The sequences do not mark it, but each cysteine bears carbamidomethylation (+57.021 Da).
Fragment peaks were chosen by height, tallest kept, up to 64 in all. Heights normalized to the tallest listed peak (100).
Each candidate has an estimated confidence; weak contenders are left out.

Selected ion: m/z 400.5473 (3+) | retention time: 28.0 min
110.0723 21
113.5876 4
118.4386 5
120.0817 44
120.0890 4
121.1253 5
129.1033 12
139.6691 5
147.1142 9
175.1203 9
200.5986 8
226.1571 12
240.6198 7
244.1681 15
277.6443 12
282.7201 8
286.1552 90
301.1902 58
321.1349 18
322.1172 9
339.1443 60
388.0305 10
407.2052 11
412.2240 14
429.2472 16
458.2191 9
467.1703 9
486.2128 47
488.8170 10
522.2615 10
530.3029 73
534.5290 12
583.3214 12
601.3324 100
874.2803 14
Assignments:
147.1142 → y1 +K
244.1681 → y2 +P
301.1902 → y3 +G
429.2472 → y4 +Q
530.3029 → y5 +T
601.3324 → y6 +A
339.1443 → b3 +SNH
486.2128 → b4 +F
129.1033 → y1-H2O
226.1571 → y2-H2O
412.2240 → y4-NH3
583.3214 → y6-H2O
321.1349 → b3-H2O
322.1172 → b3-NH3
458.2191 → a4
110.0723 → immonium H
120.0817 → immonium F
Proposed peptide: SNHFIATQGPK, probability 0.99
Mods: none | Theoretical neutral mass: 1198.6095 Da | Error: +8.8 ppm | Intensity explained: 69% | Bond coverage: 8 of 10 | Residues the ladder does not order: S1-H3

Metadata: The material is from Homo sapiens. For digestion, trypsin was used. The technique used to fragment the peptides was HCD.